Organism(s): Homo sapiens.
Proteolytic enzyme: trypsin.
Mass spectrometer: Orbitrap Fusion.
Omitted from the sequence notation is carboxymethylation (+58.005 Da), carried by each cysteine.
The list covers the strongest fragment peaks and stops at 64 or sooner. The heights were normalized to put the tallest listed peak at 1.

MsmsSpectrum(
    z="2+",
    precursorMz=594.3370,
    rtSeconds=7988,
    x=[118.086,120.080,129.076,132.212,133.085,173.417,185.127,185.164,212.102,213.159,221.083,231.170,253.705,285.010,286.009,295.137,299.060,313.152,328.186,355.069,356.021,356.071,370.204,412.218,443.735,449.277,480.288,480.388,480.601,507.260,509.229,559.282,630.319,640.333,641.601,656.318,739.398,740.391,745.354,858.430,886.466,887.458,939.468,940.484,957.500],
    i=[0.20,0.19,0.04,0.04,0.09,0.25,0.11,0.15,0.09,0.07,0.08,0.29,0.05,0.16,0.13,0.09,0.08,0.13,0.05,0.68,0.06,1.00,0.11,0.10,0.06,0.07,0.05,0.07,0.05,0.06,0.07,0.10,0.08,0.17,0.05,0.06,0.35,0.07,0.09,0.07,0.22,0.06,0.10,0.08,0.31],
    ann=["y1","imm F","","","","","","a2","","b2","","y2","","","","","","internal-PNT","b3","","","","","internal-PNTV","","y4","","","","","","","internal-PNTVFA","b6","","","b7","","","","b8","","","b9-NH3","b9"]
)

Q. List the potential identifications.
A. VLDPNTVFALV
Confidence in the match: secure
Runners-up: none